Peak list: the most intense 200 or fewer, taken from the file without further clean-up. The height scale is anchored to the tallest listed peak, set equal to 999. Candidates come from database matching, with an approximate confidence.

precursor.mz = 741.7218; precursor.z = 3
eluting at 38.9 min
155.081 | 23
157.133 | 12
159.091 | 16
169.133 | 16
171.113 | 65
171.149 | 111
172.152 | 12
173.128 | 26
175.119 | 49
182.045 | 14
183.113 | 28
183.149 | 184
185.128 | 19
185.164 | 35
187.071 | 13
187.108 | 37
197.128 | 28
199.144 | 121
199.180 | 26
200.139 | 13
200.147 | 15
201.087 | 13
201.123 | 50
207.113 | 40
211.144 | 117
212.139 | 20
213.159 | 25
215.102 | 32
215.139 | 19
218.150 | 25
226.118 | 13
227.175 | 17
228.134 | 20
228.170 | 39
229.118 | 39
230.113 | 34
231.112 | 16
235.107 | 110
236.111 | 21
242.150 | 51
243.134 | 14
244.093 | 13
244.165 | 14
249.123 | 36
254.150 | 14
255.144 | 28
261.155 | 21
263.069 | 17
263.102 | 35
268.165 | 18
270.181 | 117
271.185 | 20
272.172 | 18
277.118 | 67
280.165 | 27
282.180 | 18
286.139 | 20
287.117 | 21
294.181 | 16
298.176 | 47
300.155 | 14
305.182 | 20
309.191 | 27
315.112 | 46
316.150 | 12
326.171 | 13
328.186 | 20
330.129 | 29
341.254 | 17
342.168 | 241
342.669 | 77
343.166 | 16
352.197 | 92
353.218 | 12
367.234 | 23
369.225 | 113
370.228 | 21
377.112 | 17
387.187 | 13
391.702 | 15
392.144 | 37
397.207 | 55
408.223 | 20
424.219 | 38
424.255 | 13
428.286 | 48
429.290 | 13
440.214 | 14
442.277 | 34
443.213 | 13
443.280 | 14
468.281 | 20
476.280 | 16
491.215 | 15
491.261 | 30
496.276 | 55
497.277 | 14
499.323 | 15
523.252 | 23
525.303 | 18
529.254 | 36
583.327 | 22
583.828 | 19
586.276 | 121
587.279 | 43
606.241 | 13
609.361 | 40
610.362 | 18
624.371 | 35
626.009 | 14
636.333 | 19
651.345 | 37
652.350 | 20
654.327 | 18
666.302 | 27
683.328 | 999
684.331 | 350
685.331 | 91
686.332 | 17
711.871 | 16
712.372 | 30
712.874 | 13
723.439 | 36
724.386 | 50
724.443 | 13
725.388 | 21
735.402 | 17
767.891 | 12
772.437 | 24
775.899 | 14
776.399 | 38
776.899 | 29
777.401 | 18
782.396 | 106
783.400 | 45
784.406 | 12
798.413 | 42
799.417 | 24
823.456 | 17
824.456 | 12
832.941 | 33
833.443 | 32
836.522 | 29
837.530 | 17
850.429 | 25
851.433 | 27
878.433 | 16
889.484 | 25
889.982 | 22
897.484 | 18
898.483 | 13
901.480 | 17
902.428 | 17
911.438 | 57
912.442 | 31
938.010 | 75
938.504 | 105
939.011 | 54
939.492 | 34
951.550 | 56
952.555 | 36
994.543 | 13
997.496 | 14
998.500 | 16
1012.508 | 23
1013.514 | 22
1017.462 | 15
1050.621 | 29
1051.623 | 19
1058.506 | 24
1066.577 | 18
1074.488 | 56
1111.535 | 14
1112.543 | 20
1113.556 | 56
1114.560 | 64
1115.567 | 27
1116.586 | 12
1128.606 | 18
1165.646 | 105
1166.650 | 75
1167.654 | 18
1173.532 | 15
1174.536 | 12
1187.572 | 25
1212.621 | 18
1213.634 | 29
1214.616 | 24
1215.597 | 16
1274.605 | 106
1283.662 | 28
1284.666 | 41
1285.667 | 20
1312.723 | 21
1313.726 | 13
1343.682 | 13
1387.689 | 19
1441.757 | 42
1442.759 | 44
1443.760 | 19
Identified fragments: 155.081 = int(PG) | 169.133 = int(VP-28) | 171.113 = int(LG) | 175.119 = y1 | 185.164 = int(VI-28) | 187.071 = int(GE) | 187.108 = int(DV-28) | 197.128 = int(VP) | 201.123 = int(EV-28) | 211.144 = b2-17 | 213.159 = int(VI) | 215.102 = int(DV) | 228.170 = b2 | 229.118 = int(EV) | 235.107 = int(DF-28) | 236.111 = int(DF-28) isotope | 249.123 = int(FE-28) | 254.150 = int(VPG) | 255.144 = y2-17 | 263.102 = int(DF) | 268.165 = int(PLG) | 272.172 = y2 | 277.118 = int(FE) | 286.139 = int(GEV) | 300.155 = int(LGE) | 315.112 = int(PGC[Carbamidomethyl]) | 326.171 = int(EVP) | 328.186 = int(VID) | 330.129 = int(DVD) | 342.168 = y6(2+) | 342.669 = y6(2+) isotope | 352.197 = y3-17 | 353.218 = b7-18(2+) | 369.225 = y3 | 370.228 = y3 isotope | 391.702 = y7(2+) | 392.144 = int(DFE) | 397.207 = int(PLGE) | 443.213 = int(IDVD) | 476.280 = b9(2+) | 491.215 = int(VDFE) | 496.276 = int(PLGEV) | 497.277 = int(PLGEV) isotope | 529.254 = y4 | 583.327 = b11(2+) | 583.828 = b11(2+) isotope | 586.276 = y5 | 587.279 = y5 isotope | 609.361 = int(PLGEVI) | 610.362 = int(PLGEVI) isotope | 624.371 = b6 | 666.302 = y6-17 | 683.328 = y6 | 684.331 = y6 isotope | 685.331 = y6 2nd isotope | 686.332 = y6 3rd isotope | 712.372 = b13-18(2+) | 712.874 = b13-18(2+) isotope | 723.439 = b7 | 724.443 = b7 isotope | 782.396 = y7 | 783.400 = y7 isotope | 784.406 = y7 2nd isotope | 836.522 = b8 | 837.530 = b8 isotope | 911.438 = y8 | 912.442 = y8 isotope | 951.550 = b9 | 952.555 = b9 isotope | 998.500 = y18(2+) | 1050.621 = b10 | 1051.623 = b10 isotope | 1058.506 = y9 | 1165.646 = b11 | 1166.650 = b11 isotope | 1167.654 = b11 2nd isotope | 1173.532 = y10 | 1174.536 = y10 isotope | 1312.723 = b12 | 1313.726 = b12 isotope | 1441.757 = b13 | 1442.759 = b13 isotope | 1443.760 = b13 2nd isotope
Possible sequences:
1. VKPLGEVIDVDFEVPGC[Carbamidomethyl]PPR - high
Mods: carbamidomethylation on C17 | Intensity explained: 58% | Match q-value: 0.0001 | Protein: F420-non-reducing hydrogenase subunit G (mvhG, Q50782) | Residues: 137-156 | Measured neutral mass: 2222.144 Da

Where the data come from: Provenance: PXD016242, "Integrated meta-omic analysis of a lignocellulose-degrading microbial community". The sample: organism: SEM1b microbial consortium (Ruminiclostridium thermocellum, Coprothermobacter proteolyticus, Methanothermobacter thermautotrophicus and others); material: cells from culture; medium: spruce cellulose medium; time: 13 h. The proteins underwent trypsin digestion. Spectra from Q Exactive, fragmentation method HCD.